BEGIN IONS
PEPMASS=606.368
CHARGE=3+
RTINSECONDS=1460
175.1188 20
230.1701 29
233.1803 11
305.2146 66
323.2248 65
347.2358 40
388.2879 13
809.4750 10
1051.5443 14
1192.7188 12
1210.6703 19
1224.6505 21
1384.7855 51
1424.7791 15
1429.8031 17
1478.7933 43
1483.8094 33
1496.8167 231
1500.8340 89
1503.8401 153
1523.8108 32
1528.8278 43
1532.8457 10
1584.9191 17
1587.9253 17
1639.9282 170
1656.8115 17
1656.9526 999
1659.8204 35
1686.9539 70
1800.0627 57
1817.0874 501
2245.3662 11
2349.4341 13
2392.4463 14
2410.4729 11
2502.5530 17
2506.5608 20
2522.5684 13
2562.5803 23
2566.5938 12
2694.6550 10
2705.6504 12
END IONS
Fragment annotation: {"1210.67": "b5+", "1817.09": "precursor+", "305.21": "intact tag"}
Likeliest peptide: [+304.2071]-C[+57.0215]TK[+304.2071]PDRK[+304.2071], probability 55%
Precursor neutral mass: 1816.082 Da

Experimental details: The sample was sourced from Rattus norvegicus. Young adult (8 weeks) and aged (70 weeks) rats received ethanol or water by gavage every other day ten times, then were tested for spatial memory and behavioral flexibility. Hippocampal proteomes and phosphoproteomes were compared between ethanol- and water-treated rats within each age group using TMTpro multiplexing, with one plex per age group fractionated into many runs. The protease used was trypsin. Instrument used: Q Exactive HF.